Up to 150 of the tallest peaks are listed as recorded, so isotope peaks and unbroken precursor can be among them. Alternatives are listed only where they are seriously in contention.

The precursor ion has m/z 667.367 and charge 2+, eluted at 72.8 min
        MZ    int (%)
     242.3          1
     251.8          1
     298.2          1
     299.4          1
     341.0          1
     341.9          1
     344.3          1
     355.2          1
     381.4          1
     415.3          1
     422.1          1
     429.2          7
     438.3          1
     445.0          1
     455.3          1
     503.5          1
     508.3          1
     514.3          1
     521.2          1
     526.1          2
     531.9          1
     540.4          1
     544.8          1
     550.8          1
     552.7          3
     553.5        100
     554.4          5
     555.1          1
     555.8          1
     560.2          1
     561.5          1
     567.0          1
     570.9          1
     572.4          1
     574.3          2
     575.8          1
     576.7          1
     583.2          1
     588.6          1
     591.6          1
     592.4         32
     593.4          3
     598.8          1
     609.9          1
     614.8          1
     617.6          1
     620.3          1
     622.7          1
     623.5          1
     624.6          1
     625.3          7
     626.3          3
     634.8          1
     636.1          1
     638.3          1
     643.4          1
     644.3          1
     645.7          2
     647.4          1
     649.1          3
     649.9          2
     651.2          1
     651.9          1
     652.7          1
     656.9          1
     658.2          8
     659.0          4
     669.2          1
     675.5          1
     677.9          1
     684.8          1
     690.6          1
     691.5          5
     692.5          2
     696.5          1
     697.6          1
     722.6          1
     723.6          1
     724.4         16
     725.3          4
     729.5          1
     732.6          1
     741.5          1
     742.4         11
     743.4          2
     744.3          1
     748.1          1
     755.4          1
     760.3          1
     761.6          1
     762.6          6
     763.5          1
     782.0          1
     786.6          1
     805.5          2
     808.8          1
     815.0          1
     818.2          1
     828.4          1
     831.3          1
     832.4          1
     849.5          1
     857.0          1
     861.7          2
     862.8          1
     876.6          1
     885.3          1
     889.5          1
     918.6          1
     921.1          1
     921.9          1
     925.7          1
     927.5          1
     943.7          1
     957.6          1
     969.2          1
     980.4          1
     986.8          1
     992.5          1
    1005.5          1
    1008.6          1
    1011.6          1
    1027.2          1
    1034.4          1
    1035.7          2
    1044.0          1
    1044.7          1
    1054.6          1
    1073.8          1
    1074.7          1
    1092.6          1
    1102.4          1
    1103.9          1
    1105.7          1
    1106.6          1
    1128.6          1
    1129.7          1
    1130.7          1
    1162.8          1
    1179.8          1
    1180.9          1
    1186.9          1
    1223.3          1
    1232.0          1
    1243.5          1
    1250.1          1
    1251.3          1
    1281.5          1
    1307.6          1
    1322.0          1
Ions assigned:
553.5	y11^2
592.4	y6
724.4	b7-18
742.4	b7
625.3	b6-18
762.6	y8
691.5	y7
725.3	b7-18 13C
593.4	y6 13C
626.3	b6-18 13C
743.4	b7 13C
861.7	y9
692.5	y7 13C
862.8	y9 13C
763.5	y8 13C
ID: EVPM[+15.9949]VAVPPVGSK[+8.0142] (prob. 0.99)
Modifications: oxidation on M4 and a heavy SILAC label on K13 | Monoisotopic mass: 1332.7203 Da | Explained intensity: 62% | Stretches of unproven order: E1-V2, P3-M4, P8-K13

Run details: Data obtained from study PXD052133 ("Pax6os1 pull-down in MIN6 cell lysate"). Species sampled: Mus musculus. Sample details: strain: MIN6; material: cell lysate; treatment: RNA pull-down; bait: Pax6os1 (heavy) mixed with Slc16a1 3' UTR control (light). The peptides result from digestion with trypsin. The fragmentation method was CID, and the measurements were made on Orbitrap Fusion. Low-resolution MS/MS; allow 0.5 m/z on fragment masses.